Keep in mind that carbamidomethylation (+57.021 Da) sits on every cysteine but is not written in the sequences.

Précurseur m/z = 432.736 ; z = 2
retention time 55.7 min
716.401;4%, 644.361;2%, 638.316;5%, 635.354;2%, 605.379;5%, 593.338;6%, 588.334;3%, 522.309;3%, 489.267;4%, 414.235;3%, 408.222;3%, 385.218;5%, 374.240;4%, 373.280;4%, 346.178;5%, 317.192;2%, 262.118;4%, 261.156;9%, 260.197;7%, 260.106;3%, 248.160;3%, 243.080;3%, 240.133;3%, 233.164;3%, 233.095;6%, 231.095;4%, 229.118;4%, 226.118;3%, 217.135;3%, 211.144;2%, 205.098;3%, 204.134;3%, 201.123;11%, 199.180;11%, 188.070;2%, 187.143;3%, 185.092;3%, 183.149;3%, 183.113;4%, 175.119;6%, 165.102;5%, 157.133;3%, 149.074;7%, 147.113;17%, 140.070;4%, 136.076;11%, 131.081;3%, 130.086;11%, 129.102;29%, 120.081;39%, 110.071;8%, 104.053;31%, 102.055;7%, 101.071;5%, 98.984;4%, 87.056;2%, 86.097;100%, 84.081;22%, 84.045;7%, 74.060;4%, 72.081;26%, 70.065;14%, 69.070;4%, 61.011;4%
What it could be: {"MQTMLLK": "95%"}
Modified residues: none
Elemental formula: C37H69N9O10S2
Theoretical neutral mass: 863.4609 Da
Share of listed intensity explained: 47%
Cleavages seen: 4 of 6
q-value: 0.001
Protein's organism: Mytilus edulis
Fragment annotation: 147.113 y1, 260.197 y2, 373.280 y3, 260.106 b2, 129.102 y1-H2O, 130.086 y1-NH3, 716.401 y6-NH3, 243.080 b2-NH3, 346.178 internal TML, 74.060 immonium T, 84.045 immonium Q-NH3, 84.081 immonium K-NH3, 86.097 immonium L/I, 101.071 immonium Q, 104.053 immonium M

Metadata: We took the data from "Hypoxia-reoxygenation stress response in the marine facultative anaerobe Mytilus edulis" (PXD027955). The biological source of the sample is Mytilus edulis. Sample details: material: digestive gland mitochondria; extract: phosphoprotein enrichment; treatment: hypoxia-reoxygenation (10 min anoxia, 15 min reoxygenation). Proteolysis was carried out with trypsin. The measurements were made on Q Exactive.